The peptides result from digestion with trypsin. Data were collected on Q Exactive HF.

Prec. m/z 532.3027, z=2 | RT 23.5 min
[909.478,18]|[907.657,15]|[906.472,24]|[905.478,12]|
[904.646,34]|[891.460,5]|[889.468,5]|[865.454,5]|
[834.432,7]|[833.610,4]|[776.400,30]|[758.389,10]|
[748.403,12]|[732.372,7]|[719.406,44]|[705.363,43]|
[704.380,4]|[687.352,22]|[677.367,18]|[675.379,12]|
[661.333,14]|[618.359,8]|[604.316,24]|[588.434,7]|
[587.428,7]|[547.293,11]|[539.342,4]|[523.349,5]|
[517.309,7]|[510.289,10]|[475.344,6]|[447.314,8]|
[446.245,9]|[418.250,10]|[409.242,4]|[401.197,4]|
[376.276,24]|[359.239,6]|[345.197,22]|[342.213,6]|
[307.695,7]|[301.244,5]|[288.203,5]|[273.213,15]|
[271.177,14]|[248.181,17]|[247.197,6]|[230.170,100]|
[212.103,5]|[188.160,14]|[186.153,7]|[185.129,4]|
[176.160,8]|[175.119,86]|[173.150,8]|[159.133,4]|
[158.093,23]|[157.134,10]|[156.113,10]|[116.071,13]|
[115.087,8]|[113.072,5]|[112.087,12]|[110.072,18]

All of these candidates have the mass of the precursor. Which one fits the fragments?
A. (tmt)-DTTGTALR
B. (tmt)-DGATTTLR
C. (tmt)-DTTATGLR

(tmt)-DTTGTALR, option A.

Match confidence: near certain, 99%
Peak identities: 175.12 -> y1, 288.20 -> y2, 359.24 -> y3, 517.31 -> y5, 618.36 -> y6, 719.41 -> y7, 345.20 -> b1, 446.25 -> b2, 547.29 -> b3, 604.32 -> b4, 705.36 -> b5, 776.40 -> b6, 158.09 -> y1-NH3, 271.18 -> y2-NH3, 342.21 -> y3-NH3, 687.35 -> b5-H2O, 758.39 -> b6-H2O, 418.25 -> a2, 677.37 -> a5, 748.40 -> a6, 157.13 -> int. AL-CO, 185.13 -> int. AL, 112.09 -> immonium R-NH3, 230.17 -> whole tag